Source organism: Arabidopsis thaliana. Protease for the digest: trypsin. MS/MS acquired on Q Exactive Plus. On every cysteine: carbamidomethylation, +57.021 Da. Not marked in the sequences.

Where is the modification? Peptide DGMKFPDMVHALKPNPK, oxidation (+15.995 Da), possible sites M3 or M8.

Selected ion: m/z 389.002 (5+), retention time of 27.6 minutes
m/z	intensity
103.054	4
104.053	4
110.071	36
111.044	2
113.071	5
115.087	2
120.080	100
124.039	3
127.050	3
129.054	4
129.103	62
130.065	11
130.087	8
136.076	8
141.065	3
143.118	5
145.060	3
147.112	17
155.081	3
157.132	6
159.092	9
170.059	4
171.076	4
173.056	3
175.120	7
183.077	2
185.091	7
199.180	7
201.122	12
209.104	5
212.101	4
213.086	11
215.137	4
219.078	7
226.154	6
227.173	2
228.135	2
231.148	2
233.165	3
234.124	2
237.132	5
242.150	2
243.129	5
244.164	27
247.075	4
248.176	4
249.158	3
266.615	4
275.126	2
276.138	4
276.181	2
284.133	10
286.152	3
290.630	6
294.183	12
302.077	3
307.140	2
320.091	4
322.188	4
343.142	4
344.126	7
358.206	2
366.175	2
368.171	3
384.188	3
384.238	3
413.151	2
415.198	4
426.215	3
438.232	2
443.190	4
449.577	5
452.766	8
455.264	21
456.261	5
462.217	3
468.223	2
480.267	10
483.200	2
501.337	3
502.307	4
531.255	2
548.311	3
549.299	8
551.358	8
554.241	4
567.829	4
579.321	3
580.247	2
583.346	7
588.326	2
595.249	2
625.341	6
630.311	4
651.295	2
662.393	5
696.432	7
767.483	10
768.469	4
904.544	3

The fragment evidence, b3 at 320.091, y12+++ at 449.577 and y11++ at 625.341, agrees with M3 but not with M8. Modification site M3, peptide DGM[Oxidation]KFPDMVHALKPNPK.

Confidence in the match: 99%
Identified fragments: imm(M) (104.053), imm(H) (110.071), imm(F) (120.080), y1-H2O (129.103), y1-NH3 (130.087), a2 (145.060), y1 (147.112), b2 (173.056), int. PD-CO (185.091), int. HA (209.104), int. PN (212.101), int. PD (213.086), int. DM-CO (219.078), y2-H2O (226.154), y4++ (228.135), int. VH (237.132), y2 (244.164), int. DM (247.075), int. M[Oxidation]K (276.138), b3-H2O (302.077), b3 (320.091), int. HAL (322.188), int. PDM (344.126), y3 (358.206), b4-CH4SO (384.188), y7++ (384.238), y4-NH3 (438.232), y12+++ (449.577), y8++ (452.766), y4 (455.264), int. DMVH (483.200), y9++ (502.307), b5-CH4SO (531.255), y10++ (567.829), y5 (583.346), b5 (595.249), y11++ (625.341), int. PDMVHA (651.295), y6 (696.432), y7 (767.483), y8 (904.544)